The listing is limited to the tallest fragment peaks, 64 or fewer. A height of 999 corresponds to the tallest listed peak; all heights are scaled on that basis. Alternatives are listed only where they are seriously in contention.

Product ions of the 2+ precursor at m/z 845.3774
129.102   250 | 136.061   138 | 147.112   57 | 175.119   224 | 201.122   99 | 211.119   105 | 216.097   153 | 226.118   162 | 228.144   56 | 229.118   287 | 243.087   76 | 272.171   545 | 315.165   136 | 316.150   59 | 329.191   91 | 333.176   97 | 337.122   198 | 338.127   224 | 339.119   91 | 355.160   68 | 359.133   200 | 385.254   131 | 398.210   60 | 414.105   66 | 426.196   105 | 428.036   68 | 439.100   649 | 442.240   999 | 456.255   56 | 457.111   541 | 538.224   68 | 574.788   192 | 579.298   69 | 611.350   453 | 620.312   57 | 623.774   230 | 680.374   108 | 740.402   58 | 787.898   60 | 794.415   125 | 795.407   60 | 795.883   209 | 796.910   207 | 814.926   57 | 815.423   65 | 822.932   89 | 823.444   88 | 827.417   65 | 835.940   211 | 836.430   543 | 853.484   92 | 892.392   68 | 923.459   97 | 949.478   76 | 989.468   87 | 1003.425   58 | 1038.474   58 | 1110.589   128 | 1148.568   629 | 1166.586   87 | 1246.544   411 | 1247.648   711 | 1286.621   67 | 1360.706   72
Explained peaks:
175.12 → y_1
272.17 → y_2
385.25 → y_3
611.35 → y_5
892.39 → y_7
1246.54 → y_10
623.77 → y_10(2+)
229.12 → b_2
316.15 → b_3
680.37 → y_6-98
794.42 → y_7-98
923.46 → y_8-98
1003.43 → y_8-18
1148.57 → y_10-98
574.79 → y_10-98(2+)
426.20 → b_4-18
201.12 → a_2
355.16 → internal PQE
Leading candidate: LDSQPQENS[+79.9663]PELPR
Reliability: 99%
Theoretical neutral mass: 1688.7407 Da
Precursor mass error: -0.3 ppm
Explained intensity: 33%
Bond coverage: 8 of 13
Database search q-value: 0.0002
Observed mass: 1688.740 Da
Stretches of unproven order: L1-D2, P5-E7, N8-S9, P10-E11

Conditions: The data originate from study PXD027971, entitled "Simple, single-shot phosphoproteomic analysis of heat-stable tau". The study covers Macaca mulatta and Rattus norvegicus. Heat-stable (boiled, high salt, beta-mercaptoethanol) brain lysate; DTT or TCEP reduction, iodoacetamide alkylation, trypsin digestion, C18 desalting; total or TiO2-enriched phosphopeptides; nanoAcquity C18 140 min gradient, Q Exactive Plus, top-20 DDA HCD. The sample: material: dorsolateral prefrontal cortex; time: 25.3 years of age; age group: aged; extract: heat-stable fraction, TiO2 phosphopeptide enrichment. The peptides come from proteins digested with trypsin.